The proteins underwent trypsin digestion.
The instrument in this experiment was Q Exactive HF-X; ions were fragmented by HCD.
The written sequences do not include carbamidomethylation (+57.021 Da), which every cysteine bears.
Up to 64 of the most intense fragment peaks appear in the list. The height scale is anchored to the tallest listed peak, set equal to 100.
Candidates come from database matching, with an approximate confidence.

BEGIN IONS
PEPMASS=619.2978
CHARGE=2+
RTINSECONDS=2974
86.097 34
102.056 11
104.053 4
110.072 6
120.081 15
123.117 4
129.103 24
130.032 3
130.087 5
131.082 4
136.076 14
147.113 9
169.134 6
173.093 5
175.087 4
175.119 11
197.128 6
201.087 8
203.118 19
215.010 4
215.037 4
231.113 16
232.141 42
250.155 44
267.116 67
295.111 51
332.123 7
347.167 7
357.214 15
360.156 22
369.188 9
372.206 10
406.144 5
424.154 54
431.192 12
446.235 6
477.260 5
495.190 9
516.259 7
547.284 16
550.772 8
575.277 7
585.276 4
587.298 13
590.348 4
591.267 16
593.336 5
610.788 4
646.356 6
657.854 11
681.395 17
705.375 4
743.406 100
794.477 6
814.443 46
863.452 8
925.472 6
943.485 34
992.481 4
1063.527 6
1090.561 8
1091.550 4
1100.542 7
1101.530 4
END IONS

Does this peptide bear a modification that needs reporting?
Yep: oxidation on M1.

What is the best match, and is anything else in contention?
M[Oxidation]FEAPVTVDGR [0.99]

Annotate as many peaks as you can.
[(743.406, "y7"), (267.116, "a2"), (424.154, "b3"), (295.111, "b2"), (814.443, "y8"), (232.141, "y2"), (943.485, "y9"), (360.156, "b3-CH4SO"), (231.113, "b2-CH4SO"), (547.284, "y5"), (120.081, "imm F"), (587.298, "p-CH4SO^2"), (431.192, "b4-CH4SO"), (102.056, "imm E"), (175.119, "y1"), (372.206, "y7^2"), (495.190, "b4"), (1090.561, "y10"), (201.087, "internal EA"), (347.167, "y3"), (169.134, "internal PV-CO"), (646.356, "y6"), (446.235, "y4"), (925.472, "y9-H2O"), (197.128, "internal PV"), (173.093, "internal EA-CO"), (406.144, "b3-H2O"), (104.053, "imm M"), (610.788, "p-NH3^2")]

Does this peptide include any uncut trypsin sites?
Missed sites: 0.